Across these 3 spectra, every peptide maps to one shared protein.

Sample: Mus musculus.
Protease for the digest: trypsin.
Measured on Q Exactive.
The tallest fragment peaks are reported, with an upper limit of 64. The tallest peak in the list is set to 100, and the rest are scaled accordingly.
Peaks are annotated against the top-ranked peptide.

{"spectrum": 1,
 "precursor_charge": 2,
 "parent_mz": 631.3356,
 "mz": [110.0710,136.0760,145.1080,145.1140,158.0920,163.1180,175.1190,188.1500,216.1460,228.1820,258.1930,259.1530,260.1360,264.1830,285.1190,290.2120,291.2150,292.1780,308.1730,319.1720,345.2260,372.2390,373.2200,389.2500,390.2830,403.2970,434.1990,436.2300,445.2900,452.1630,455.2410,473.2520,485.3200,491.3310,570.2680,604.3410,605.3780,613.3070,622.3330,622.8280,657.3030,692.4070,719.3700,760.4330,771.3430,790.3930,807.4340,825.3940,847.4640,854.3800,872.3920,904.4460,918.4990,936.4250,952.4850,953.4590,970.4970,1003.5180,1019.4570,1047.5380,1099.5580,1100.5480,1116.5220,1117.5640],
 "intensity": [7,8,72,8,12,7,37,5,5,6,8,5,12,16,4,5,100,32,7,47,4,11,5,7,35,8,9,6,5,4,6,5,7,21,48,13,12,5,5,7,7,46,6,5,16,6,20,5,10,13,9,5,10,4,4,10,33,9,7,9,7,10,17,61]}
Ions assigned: 291.2150 = y1, 390.2830 = y2, 491.3310 = y3, 605.3780 = y4, 692.4070 = y5, 807.4340 = y6, 970.4970 = y7, 292.1780 = b1, 455.2410 = b2, 570.2680 = b3, 657.3030 = b4, 771.3430 = b5, 872.3920 = b6, 952.4850 = y7-H2O, 854.3800 = b6-H2O, 264.1830 = a1, 622.3330 = prec-H2O++, 622.8280 = prec-NH3++, 136.0760 = immonium Y, 145.1080 = tag ion
Interpretation: (itraq4)-FYDSNTVK(itraq4)
Certainty: very high

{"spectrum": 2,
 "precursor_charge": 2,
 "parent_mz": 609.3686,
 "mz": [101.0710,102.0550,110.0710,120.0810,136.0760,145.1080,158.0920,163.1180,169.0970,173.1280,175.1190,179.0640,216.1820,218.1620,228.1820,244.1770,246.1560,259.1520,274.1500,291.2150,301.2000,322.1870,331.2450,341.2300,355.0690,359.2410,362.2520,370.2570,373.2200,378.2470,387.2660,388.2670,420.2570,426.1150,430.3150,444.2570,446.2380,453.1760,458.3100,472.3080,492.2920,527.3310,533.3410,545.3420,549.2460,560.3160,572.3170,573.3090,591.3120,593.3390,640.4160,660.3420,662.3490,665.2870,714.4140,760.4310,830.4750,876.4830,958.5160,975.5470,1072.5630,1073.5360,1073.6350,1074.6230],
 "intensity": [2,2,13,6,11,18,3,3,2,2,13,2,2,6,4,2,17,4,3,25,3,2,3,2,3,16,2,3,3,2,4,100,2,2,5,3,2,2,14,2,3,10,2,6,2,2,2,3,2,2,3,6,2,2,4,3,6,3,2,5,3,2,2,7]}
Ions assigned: 291.2150 = y1, 388.2670 = y2, 560.3160 = y4, 760.4310 = y6, 246.1560 = b1, 359.2410 = b2, 458.3100 = b3, 545.3420 = b4, 830.4750 = b7, 370.2570 = y2-H2O, 341.2300 = b2-H2O, 527.3310 = b4-H2O, 640.4160 = b5-H2O, 218.1620 = a1, 331.2450 = a2, 430.3150 = a3, 145.1080 = tag ion
Interpretation: (itraq4)-TIVSIGDPK(itraq4)
Certainty: very high

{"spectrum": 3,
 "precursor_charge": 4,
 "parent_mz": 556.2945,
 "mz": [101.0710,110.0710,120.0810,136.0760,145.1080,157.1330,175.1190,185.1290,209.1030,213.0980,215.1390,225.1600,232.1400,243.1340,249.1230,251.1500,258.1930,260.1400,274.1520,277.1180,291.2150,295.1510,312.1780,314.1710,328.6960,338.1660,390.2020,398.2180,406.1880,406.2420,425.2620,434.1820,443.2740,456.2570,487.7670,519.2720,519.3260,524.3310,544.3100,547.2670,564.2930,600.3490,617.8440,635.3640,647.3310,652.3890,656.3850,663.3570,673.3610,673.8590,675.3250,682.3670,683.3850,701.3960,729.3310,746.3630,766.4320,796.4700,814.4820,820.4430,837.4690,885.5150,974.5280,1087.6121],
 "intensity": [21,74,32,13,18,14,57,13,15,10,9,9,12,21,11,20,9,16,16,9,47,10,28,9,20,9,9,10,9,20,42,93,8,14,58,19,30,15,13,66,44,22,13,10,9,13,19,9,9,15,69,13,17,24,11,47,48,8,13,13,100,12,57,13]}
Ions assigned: 175.1190 = y1, 312.1780 = y2, 425.2620 = y3, 524.3310 = y4, 652.3890 = y5, 766.4320 = y6, 837.4690 = y7, 974.5280 = y8, 487.7670 = y8++, 1087.6121 = y9, 544.3100 = y9++, 617.8440 = y10++, 682.3670 = y11++, 274.1520 = b1, 434.1820 = b2, 547.2670 = b3, 675.3250 = b4, 746.3630 = b5, 295.1510 = y2-NH3, 635.3640 = y5-NH3, 820.4430 = y7-NH3, 673.3610 = y11-H2O++, 729.3310 = b5-NH3, 406.1880 = a2, 519.2720 = a3, 647.3310 = a4, 157.1330 = internal-AL-CO, 185.1290 = internal-AL, 209.1030 = internal-HA, 215.1390 = internal-LE-CO, 243.1340 = internal-LE, 249.1230 = internal-EF-CO, 251.1500 = internal-LH, 277.1180 = internal-EF, 314.1710 = internal-ALE, 390.2020 = internal-LEF, 398.2180 = internal-FLH, 101.0710 = immonium Q, 110.0710 = immonium H, 120.0810 = immonium F, 145.1080 = tag ion, 673.8590 = y11-H2O++ M+1
Interpretation: (itraq4)-EC(cam)LQALEFLHANQVIHR
Certainty: very high

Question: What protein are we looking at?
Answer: Serine/threonine-protein kinase PAK 2 (Pak2, Q8CIN4).

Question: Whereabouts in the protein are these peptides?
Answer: FYDSNTVK (129-136), TIVSIGDPK (238-246), ECLQALEFLHANQVIHR (351-367).

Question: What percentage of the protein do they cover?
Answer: In residues: 34 of 524, or 6%.